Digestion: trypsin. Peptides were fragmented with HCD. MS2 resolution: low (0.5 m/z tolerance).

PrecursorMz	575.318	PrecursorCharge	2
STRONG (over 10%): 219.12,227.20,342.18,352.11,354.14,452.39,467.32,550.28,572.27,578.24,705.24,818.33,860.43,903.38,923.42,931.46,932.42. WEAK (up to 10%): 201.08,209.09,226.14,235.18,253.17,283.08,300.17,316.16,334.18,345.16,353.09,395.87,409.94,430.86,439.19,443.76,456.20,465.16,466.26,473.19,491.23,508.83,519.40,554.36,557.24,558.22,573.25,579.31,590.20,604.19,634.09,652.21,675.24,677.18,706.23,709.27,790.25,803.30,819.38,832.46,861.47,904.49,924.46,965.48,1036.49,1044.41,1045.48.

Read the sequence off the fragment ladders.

The precursor sits at m/z 575.318 with charge 2+, so the neutral mass is 1148.621 Da.

Reading from the C-terminal end, the y series starts at water plus a proton (19.018):
y2 219.12: +200.10 = a gap that fits A + E, or L/I + S, or T + V (order open)
y ion 572.27: +353.15 = an unresolved gap
y ion 709.27: +137.00 = H
y ion 923.42: +214.15 = a gap that fits D + V, or L/I + T (order open)
y ion 1036.49: +113.07 = L/I
The last y ion falls 113.14 short of MH+, which corresponds to L/I

b series | from N-terminus | start H+ (1.007):
b2 227.20: +226.19 = a gap that fits E + P, or L/I + L/I (order open)
b3 342.18: +114.98 = D
b5 578.24: +236.06 = a gap that fits H + V (order open)
b ion 860.43: +282.19 = an unresolved gap
b ion 931.46: +71.03 = A
b ion 1044.41: +112.95 = L/I
Remainder from the last b ion to MH+ minus water: 87.21 = S

b 342.18 plus y 709.27 differs from the neutral mass plus two protons by 99.19 = V

What the steps support is LLDVH[gap 282.19]ALS; they leave the rest open. L stands for leucine or isoleucine, which have the same mass.

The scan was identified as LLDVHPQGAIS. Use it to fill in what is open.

PQG accounts for the 282.19 gap (calc. 282.133).
Calculated mass 1148.619 Da; observed 1148.621 Da.

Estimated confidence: 99%
Peaks accounted for: y2 at 219.12, y6 at 572.27, y7 at 709.27, y9 at 923.42, y10 at 1036.49, b2 at 227.20, b3 at 342.18, b5 at 578.24, b8 at 860.43, b9 at 931.46, b10 at 1044.41, y2-H2O at 201.08, b2-H2O at 209.09, a5 at 550.28, a8 at 832.46, y6+i at 573.25, b5+i at 579.31, b8+i at 861.47, y9+i at 924.46, b9+i at 932.42, b10+i at 1045.48